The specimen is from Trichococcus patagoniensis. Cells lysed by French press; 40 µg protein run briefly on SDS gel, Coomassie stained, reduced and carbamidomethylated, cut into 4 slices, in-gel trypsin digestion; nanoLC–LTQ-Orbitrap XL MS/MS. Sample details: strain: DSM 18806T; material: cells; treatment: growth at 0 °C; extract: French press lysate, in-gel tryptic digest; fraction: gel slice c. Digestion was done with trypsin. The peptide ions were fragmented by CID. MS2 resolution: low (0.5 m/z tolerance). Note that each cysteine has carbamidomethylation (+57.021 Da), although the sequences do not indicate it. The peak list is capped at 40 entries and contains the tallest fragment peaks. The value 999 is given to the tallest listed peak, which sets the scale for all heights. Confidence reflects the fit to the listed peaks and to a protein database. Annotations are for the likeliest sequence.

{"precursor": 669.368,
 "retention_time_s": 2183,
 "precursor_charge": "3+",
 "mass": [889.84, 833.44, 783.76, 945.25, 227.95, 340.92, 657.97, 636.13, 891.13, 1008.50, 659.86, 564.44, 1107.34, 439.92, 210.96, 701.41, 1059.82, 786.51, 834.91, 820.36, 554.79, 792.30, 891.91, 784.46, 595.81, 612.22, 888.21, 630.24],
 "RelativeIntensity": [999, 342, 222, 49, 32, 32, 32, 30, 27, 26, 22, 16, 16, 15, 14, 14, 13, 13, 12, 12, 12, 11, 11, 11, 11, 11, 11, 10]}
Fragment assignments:
889.84: y16++
833.44: y15++
783.76: y14++
227.95: b2
340.92: b3
636.13: y17+++
Match: VQIVGDDLFVTNTEKLSK [0.60]